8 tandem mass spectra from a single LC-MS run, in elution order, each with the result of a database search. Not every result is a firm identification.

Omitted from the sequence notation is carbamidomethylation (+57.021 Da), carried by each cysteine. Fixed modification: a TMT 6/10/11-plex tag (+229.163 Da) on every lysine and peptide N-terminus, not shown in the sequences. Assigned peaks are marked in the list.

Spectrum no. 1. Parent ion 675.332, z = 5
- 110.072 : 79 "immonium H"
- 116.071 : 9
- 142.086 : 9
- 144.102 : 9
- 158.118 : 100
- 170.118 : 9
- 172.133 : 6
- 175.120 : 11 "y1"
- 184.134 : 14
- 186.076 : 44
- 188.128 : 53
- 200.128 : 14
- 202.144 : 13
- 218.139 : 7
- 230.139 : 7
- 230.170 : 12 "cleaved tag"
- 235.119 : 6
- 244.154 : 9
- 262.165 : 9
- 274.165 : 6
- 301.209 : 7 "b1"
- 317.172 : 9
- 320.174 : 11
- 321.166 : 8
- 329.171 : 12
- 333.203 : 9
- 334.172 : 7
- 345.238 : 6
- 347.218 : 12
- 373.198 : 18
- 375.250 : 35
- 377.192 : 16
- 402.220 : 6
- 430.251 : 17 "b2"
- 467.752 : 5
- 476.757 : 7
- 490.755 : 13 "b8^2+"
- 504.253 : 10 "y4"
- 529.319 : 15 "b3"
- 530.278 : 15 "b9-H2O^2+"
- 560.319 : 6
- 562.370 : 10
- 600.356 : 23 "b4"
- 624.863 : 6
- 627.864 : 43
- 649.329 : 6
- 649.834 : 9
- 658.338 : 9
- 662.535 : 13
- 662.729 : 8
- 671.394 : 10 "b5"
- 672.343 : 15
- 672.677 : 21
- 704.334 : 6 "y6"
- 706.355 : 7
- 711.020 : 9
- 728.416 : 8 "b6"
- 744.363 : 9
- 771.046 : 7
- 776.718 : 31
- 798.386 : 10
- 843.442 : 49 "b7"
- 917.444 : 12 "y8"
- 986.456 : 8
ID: AEVAAGDHPTDAEM(+15.99)KGERN(+0.98)NVAENQSR as its M+1 isotope (confidence 85%); else something else (confidence 15%)
Formula: C131[13C]8H225N41[15N]2O52S
Bonds covered: 12 of 26
From protein: Peptidyl-prolyl cis-trans isomerase FKBP4 (Fkbp4, P30416)
Organism: Mus musculus
Order not shown by the fragments: P9-N19, N20-V21, A22-E23, N24-S26

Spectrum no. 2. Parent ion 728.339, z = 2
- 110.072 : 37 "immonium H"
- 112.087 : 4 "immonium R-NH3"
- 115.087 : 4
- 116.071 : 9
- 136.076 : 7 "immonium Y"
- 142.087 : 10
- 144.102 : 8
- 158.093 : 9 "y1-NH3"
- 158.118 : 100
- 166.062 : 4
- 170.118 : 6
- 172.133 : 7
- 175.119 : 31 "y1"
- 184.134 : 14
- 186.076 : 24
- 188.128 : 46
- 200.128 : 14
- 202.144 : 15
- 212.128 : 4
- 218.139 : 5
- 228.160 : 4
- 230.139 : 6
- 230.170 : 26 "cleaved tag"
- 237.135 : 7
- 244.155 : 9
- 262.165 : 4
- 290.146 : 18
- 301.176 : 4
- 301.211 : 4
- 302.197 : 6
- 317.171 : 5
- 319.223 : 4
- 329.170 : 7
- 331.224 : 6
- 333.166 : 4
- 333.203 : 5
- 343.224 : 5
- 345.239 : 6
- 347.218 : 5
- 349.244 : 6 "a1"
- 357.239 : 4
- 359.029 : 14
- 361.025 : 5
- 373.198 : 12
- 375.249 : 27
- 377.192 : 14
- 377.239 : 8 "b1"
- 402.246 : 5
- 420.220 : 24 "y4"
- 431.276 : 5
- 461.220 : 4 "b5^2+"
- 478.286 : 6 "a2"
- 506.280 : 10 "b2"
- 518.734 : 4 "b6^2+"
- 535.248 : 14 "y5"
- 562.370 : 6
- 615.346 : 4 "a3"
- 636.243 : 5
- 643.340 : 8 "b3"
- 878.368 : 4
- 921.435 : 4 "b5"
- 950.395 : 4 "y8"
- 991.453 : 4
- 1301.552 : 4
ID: FEHYDDSSAR (confidence 99%)
Formula: C60[13C]4H91N16[15N]O22
Bonds covered: 6 of 9
From protein: Cardiomyopathy-associated protein 5 (Cmya5, Q70KF4)
Organism: Mus musculus
Order not shown by the fragments: Y4-D5, S7-A9

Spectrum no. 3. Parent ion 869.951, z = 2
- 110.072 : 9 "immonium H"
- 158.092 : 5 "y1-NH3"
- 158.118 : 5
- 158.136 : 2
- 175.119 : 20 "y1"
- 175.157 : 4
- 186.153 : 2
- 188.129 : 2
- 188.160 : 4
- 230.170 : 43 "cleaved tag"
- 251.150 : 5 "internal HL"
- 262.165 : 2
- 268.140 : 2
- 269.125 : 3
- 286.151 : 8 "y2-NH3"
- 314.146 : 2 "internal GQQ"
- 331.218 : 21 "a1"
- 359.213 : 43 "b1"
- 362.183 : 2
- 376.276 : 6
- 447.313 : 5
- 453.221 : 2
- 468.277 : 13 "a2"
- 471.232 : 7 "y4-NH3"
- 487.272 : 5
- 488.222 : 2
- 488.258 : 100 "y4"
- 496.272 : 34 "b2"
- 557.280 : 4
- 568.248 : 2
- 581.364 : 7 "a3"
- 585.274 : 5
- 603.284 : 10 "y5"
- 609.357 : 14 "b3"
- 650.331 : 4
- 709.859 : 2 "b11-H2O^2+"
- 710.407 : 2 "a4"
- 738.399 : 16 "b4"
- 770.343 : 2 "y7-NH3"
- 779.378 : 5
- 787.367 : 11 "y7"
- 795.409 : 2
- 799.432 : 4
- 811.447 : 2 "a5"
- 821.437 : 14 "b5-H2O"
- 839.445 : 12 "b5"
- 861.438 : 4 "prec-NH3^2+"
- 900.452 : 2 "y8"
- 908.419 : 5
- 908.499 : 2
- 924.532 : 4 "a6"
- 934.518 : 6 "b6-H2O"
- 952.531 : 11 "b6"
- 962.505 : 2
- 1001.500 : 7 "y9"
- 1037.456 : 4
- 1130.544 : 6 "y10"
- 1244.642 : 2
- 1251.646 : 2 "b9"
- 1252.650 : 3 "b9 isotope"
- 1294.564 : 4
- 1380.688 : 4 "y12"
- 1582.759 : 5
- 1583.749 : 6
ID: EHLETLPSN(+0.98)GQQR (confidence 99%)
Formula: C70[13C]4H120N21[15N]O26
Bonds covered: 9 of 12
From protein: Transforming, acidic coiled-coil containing protein 2 (Tacc2, E9Q8T1)
Organism: Mus musculus
Order not shown by the fragments: P7-S8, G10-Q12

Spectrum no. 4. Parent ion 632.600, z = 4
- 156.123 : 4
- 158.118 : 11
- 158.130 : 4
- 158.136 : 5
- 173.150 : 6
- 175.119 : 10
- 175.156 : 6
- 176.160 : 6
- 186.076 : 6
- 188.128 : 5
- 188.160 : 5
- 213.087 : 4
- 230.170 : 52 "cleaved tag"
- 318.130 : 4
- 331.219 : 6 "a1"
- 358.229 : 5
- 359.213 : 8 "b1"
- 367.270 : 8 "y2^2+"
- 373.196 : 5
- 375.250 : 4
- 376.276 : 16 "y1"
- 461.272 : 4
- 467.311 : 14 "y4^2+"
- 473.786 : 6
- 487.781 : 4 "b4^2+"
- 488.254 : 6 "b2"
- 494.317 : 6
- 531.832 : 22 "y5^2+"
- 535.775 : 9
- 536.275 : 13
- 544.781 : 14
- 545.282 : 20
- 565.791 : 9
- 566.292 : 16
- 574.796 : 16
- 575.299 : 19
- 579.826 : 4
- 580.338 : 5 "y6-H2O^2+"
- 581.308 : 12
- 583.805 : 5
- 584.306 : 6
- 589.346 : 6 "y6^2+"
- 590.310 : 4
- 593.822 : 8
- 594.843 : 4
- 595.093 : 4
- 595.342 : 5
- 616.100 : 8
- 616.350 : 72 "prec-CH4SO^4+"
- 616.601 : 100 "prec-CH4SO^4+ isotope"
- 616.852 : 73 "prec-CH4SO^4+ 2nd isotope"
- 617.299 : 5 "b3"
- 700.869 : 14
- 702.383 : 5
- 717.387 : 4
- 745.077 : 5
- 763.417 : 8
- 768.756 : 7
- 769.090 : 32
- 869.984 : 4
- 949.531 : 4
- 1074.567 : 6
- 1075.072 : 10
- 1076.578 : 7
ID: EEEKM(+15.99)EVDEAEKK as its M+1 isotope (confidence 90%)
Formula: C97[13C]16H188N20[15N]4O37S
Bonds covered: 9 of 12
From protein: 26S proteasome non-ATPase regulatory subunit 1 (Psmd1, Q3TXS7)
Organism: Mus musculus
Order not shown by the fragments: M5-V7, A10-E11

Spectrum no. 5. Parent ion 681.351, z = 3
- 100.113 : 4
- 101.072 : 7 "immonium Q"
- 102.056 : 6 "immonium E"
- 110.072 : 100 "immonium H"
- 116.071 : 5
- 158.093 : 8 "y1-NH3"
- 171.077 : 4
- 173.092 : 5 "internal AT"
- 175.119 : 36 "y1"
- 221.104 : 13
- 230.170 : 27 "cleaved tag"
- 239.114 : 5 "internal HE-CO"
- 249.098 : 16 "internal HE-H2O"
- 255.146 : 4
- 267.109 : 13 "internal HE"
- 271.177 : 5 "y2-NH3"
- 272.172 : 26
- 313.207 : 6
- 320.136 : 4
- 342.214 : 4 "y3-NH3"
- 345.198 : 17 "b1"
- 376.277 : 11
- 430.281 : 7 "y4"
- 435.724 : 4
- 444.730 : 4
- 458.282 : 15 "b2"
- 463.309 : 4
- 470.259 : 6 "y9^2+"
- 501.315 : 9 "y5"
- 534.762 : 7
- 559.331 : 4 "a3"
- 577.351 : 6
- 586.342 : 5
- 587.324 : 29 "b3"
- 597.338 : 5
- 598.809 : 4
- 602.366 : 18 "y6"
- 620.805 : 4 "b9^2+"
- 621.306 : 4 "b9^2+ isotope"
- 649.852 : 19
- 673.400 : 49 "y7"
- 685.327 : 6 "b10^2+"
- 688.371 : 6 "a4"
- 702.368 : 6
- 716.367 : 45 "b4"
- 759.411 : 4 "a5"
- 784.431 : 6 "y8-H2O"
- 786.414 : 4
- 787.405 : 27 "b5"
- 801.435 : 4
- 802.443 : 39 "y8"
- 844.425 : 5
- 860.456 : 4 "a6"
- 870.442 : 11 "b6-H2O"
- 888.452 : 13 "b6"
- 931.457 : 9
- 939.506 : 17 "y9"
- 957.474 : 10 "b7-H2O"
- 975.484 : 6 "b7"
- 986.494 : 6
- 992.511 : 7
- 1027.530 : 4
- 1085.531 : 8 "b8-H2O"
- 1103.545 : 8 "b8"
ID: DLEEATSQHEATAAALR (confidence 75%); else something else (confidence 25%)

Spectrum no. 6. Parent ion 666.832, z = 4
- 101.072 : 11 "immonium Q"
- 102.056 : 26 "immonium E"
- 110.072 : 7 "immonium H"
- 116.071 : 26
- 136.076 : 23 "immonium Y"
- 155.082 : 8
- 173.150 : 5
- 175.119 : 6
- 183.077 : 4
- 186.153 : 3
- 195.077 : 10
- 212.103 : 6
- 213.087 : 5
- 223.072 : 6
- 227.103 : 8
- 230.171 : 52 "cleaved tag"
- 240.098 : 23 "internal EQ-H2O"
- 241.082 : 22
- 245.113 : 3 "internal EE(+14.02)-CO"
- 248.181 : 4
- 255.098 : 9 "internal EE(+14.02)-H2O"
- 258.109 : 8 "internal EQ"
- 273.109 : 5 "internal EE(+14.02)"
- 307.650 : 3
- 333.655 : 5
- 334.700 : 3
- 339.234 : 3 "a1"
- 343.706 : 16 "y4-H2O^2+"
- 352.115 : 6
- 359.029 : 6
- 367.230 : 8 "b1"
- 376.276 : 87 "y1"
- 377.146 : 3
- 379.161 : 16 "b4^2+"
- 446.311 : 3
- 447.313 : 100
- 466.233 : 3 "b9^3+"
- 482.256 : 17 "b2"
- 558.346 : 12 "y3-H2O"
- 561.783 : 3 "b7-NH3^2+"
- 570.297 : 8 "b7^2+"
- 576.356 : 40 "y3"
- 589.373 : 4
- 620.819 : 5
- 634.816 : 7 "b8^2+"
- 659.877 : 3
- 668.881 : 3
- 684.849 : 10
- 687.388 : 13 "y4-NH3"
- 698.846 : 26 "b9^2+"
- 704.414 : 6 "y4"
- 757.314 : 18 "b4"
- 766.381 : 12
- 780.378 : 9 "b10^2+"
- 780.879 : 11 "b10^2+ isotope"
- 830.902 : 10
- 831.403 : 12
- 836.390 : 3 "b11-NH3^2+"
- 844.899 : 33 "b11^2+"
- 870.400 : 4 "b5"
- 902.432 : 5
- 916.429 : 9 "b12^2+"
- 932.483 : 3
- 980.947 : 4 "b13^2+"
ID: HDCDLLREQYEE(+14.02)EQE(+14.02)GK (confidence 80%); else HDCDLLREQYEEE(+14.02)QE(+14.02)GK (confidence 5%); else something else (confidence 15%)
Localization is not certain.

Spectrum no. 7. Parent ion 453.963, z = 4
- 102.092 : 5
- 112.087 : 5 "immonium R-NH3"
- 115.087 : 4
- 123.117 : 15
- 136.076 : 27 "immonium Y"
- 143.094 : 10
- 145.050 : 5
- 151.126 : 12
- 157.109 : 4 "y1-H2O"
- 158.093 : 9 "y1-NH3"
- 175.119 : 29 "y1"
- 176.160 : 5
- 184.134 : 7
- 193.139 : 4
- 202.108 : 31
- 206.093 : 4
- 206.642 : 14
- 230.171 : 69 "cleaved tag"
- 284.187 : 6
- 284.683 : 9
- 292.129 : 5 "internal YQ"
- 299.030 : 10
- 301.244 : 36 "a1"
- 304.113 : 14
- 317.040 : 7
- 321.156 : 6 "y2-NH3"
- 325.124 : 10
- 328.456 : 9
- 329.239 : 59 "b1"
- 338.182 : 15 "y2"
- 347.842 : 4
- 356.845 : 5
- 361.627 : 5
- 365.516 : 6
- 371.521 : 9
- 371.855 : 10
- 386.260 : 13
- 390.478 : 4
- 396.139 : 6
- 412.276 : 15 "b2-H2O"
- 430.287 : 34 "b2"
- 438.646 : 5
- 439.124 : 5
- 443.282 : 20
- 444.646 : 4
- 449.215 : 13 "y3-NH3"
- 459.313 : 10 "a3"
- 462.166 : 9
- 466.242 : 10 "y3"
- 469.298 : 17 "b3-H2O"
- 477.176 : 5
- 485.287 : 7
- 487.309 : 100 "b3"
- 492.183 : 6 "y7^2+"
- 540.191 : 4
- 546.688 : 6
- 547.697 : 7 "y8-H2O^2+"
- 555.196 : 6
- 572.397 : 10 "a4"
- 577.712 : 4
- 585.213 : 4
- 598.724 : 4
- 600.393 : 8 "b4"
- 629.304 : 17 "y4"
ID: VTGLTENSDYQYR + a calcium ion in place of two protons (+37.947 Da) (site open) (confidence 90%)
From protein: Titin (Ttn, A2ASS6)
Organism: Mus musculus

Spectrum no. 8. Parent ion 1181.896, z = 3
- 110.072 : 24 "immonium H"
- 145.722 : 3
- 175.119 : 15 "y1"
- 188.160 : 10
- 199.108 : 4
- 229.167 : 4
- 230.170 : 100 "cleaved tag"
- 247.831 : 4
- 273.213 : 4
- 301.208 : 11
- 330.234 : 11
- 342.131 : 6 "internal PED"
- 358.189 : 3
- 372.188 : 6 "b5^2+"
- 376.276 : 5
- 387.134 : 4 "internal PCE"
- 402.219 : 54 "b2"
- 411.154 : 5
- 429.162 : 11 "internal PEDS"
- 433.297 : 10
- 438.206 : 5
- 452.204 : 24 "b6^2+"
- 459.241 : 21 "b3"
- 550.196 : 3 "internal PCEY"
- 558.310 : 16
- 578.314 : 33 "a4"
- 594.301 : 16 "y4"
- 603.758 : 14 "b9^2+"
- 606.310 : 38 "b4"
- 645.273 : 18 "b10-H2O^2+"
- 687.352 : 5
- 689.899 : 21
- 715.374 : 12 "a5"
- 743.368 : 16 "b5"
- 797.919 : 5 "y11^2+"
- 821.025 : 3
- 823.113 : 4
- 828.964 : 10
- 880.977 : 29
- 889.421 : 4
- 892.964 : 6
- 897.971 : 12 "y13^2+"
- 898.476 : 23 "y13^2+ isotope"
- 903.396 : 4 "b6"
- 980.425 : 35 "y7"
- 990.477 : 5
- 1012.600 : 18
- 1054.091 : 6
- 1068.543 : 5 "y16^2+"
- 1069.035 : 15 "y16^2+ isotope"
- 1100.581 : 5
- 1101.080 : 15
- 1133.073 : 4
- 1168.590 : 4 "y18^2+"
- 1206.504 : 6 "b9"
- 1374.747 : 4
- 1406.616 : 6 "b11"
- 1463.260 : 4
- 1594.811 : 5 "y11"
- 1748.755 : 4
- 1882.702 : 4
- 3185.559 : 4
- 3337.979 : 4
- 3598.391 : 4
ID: GDGFHCTSDTVPEDSISGLKPCEYQQR as its M+2 isotope (confidence 90%)
Formula: C144[13C]8H235N39[15N]2O52S2
Bonds covered: 12 of 26
Order not shown by the fragments: G1-D2, T7-D9, T10-V11, P12-D14, S15-I16, S17-K20, P21-E23, Y24-Q26

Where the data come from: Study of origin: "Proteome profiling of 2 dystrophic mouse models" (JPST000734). This one is from Mus musculus. Conditions of this sample: strain: C57BL/6 background; material: tibialis anterior muscle; health: mixed: healthy and Duchenne muscular dystrophy models; multiplexed genotypes: wild type, mdx, mdx52 (3 mice each); fraction: IEF fraction 39. Enzyme: trypsin. Fragmentation by HCD; spectra measured on Q Exactive.